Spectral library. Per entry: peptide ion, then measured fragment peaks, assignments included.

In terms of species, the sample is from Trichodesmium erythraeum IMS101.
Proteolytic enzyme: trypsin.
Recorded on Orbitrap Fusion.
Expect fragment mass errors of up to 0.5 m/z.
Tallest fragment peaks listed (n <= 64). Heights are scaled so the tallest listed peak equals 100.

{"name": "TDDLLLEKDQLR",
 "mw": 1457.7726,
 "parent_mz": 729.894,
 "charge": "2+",
 "msms": [[129.0, 12], [159.0, 29], [175.1, 27, "y1"], [189.1, 9, "a2"], [217.0, 17, "b2"], [229.1, 11], [240.1, 13], [288.1, 15, "y2"], [316.0, 13], [332.1, 87, "b3"], [332.8, 12], [357.1, 16], [399.1, 11, "y3-NH3"], [416.2, 22, "y3"], [417.2, 29, "a4"], [427.1, 11, "b4-H2O"], [445.1, 31, "b4"], [450.0, 10], [453.1, 14], [513.3, 12], [516.1, 9], [530.1, 19], [531.3, 16], [558.1, 18, "b5"], [559.0, 9], [564.2, 11], [564.7, 12], [574.2, 10], [623.3, 16], [635.7, 23], [645.2, 9], [650.9, 11], [659.3, 26, "y5"], [660.3, 10, "y5 M+1"], [712.2, 32], [713.2, 9], [716.5, 15], [727.4, 10], [735.3, 10], [752.4, 12], [763.3, 13], [770.3, 9, "y6-H2O"], [771.3, 10, "y6-NH3"], [788.3, 69, "y6"], [789.3, 15, "y6 M+1"], [823.2, 10], [824.2, 13], [841.2, 38], [842.3, 22], [884.4, 11, "y7-NH3"], [901.4, 100, "y7"], [902.4, 41, "y7 M+1"], [934.6, 9], [954.4, 35], [955.3, 33], [956.5, 9], [997.4, 10], [1014.5, 50, "y8"], [1015.4, 18, "y8 M+1"], [1038.5, 11], [1083.4, 18], [1084.3, 19], [1127.5, 12, "y9"], [1243.5, 9]]}
Confidence: 99%

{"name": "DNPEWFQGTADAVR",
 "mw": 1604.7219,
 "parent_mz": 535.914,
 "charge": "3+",
 "msms": [[129.1, 18], [130.1, 13], [136.1, 16], [137.5, 10, "y2^2+"], [143.1, 10], [149.0, 19], [157.1, 8, "y1-H2O"], [159.0, 8, "W immonium"], [167.1, 9], [175.0, 18, "y1"], [185.0, 16], [199.1, 18], [212.1, 8], [213.0, 10, "b2-NH3"], [221.0, 13], [227.1, 25], [230.0, 16, "b2"], [244.0, 9], [269.1, 8], [281.0, 79], [282.0, 10], [298.9, 100, "a3"], [300.0, 17], [306.1, 10], [310.1, 8], [329.1, 8], [344.8, 14], [345.2, 28, "y3"], [346.1, 12], [347.1, 8], [355.0, 8], [358.9, 20], [393.9, 9], [398.2, 8], [400.1, 11], [413.1, 20], [414.1, 11], [414.9, 60], [416.0, 33], [439.1, 12], [442.2, 12], [446.2, 12], [456.0, 18, "b4"], [459.1, 10, "b7^2+"], [460.2, 24, "y4"], [461.2, 13], [494.2, 12], [510.2, 8], [531.2, 31, "y5"], [532.2, 21], [559.2, 9], [588.3, 8], [617.4, 8], [632.2, 14, "y6"], [671.3, 11], [672.4, 9], [689.3, 44, "y7"], [690.2, 34], [706.2, 10], [782.3, 9], [800.3, 12, "y8-NH3"], [801.3, 10], [817.4, 16, "y8"], [868.9, 11]]}
Confidence: 99%

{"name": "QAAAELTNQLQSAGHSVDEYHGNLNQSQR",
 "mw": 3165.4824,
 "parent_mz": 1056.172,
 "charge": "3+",
 "msms": [[254.0, 27, "b3-NH3"], [271.9, 31], [324.1, 27, "b4-H2O"], [325.0, 57], [339.3, 27], [453.1, 29, "b5-H2O"], [454.0, 54], [616.1, 36], [632.3, 27, "y5"], [637.3, 45], [650.1, 31], [672.1, 29], [707.8, 40], [708.9, 31], [734.9, 26], [748.2, 35], [772.0, 29], [804.4, 32, "b16^2+"], [824.0, 40, "y14^2+"], [825.3, 33], [849.4, 28], [859.5, 28, "y7"], [877.7, 26], [887.9, 36], [892.3, 37, "y15^2+"], [893.3, 43], [896.1, 28], [916.4, 100, "y8"], [917.3, 100], [921.9, 52], [925.0, 27], [935.1, 30], [956.2, 43, "y17^2+"], [999.9, 49, "y18^2+"], [1000.3, 28], [1000.8, 31], [1006.8, 30], [1017.0, 33], [1029.3, 74], [1044.7, 46], [1050.3, 41, "p-H2O^3+"], [1051.0, 27], [1053.3, 38, "y9"], [1063.9, 28, "y19^2+"], [1099.0, 26], [1120.4, 68, "y20^2+"], [1121.4, 52], [1167.5, 37], [1224.9, 28], [1233.9, 27], [1275.4, 27], [1283.4, 31], [1284.5, 29], [1292.4, 41, "y23^2+"], [1293.0, 46], [1345.5, 33, "y11"], [1349.0, 53, "y24^2+"], [1405.5, 29], [1449.6, 31], [1461.5, 29], [1484.5, 26, "y27^2+"], [1485.1, 32], [1646.6, 40, "y14"], [1647.7, 29, "y14 M+1"]]}
Confidence: 99%

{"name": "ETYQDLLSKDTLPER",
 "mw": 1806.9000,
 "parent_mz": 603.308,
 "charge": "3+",
 "msms": [[129.1, 15], [136.1, 63, "Y immonium"], [139.9, 13], [159.0, 13], [173.1, 24], [175.1, 41, "y1"], [180.1, 20], [185.1, 30], [199.2, 17], [201.1, 13, "y3^2+"], [207.0, 32], [213.1, 23, "b2-H2O"], [214.1, 13], [227.1, 17], [228.1, 14], [229.1, 13], [263.1, 15], [288.1, 21], [304.1, 14, "y2"], [339.1, 16], [355.7, 12], [357.1, 15], [358.1, 12], [371.1, 14], [385.1, 22], [389.1, 19], [401.2, 29, "y3"], [473.2, 14, "y8^2+"], [473.6, 15], [514.2, 19, "y4"], [518.2, 36], [530.7, 13, "b9-H2O^2+"], [545.2, 12], [556.1, 13], [595.2, 13], [597.2, 100], [598.2, 14], [615.3, 24, "y5"], [619.0, 12], [631.3, 65], [699.3, 19], [699.8, 13], [710.3, 37], [730.3, 41, "y6"], [731.2, 21, "y6 M+1"], [739.3, 54], [741.2, 17], [746.3, 14], [759.3, 64], [789.8, 15, "y13^2+"], [810.4, 20], [838.3, 87], [839.3, 18], [858.4, 78, "y7"], [859.5, 14, "y7 M+1"], [886.3, 16], [893.4, 16], [894.4, 13], [945.4, 36, "y8"], [946.4, 12, "y8 M+1"], [947.5, 31], [951.4, 35], [971.5, 28], [973.3, 41]]}
Confidence: 99%